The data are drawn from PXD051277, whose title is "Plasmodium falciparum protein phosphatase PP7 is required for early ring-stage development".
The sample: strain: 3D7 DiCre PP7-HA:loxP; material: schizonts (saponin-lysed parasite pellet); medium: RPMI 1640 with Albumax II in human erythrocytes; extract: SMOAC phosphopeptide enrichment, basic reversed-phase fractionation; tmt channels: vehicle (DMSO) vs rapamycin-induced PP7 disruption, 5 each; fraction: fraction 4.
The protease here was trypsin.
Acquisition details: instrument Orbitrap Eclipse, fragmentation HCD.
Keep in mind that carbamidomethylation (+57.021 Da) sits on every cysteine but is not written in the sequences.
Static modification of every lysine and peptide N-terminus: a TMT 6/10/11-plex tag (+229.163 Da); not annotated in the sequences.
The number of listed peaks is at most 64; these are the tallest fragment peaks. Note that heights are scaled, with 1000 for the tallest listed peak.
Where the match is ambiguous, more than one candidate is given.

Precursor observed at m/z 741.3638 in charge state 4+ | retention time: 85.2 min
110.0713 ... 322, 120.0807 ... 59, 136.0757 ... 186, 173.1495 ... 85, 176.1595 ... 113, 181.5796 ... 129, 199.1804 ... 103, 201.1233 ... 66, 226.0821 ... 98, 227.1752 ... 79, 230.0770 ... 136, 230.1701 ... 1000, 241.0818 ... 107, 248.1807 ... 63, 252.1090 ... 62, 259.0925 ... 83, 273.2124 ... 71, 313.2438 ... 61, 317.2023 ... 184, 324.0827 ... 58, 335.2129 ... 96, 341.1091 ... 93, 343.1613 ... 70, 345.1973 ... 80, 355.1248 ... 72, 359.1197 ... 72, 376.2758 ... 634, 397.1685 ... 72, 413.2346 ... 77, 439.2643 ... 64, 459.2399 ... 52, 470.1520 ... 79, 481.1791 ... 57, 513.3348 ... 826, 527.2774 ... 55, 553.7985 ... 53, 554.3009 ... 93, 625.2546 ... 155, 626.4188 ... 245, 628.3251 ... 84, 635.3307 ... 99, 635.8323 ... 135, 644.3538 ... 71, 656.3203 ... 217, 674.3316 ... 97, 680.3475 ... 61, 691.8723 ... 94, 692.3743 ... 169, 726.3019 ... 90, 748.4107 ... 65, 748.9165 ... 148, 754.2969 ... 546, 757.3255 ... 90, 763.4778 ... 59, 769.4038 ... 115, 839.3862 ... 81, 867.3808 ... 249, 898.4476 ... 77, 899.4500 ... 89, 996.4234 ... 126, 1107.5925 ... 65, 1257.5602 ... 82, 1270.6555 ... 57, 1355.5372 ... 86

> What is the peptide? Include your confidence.
  S[Phospho]NNEIEENDIILYNDNHIHK (99%)

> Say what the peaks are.
  230.1701 intact tag
  513.3348 y2
  376.2758 y1
  754.2969 b4
  110.0713 imm(H)
  867.3808 b5
  626.4188 y3
  656.3203 b4-H3PO4
  136.0757 imm(Y)
  625.2546 b3
  230.0770 int(ND)
  635.8323 y8++ isotope
  996.4234 b6
  769.4038 b5-H3PO4
  241.0818 int(EE-H2O)
  199.1804 int(II-CO)
  635.3307 y8++
  691.8723 y9++
  341.1091 int(END-H2O)
  726.3019 a4
  259.0925 int(EE)
  839.3862 a5
  227.1752 int(II)
  898.4476 b6-H3PO4
  413.2346 b2-H3PO4
  397.1685 b1
  359.1197 int(END)
  343.1613 int(NDI)
  748.4107 y10++
  439.2643 y5++
  252.1090 int(NH)
  763.4778 y4
  481.1791 int(NDNH)
  527.2774 b3-H3PO4
  553.7985 y7++

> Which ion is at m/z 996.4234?
You are looking at b6 at m/z 996.4234, which corresponds to the first 6 residues (SNNEIE), charge 1+.

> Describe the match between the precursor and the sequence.
Compared with the calculated m/z (741.3642), the error amounts to -0.5 ppm.

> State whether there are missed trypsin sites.
No, none.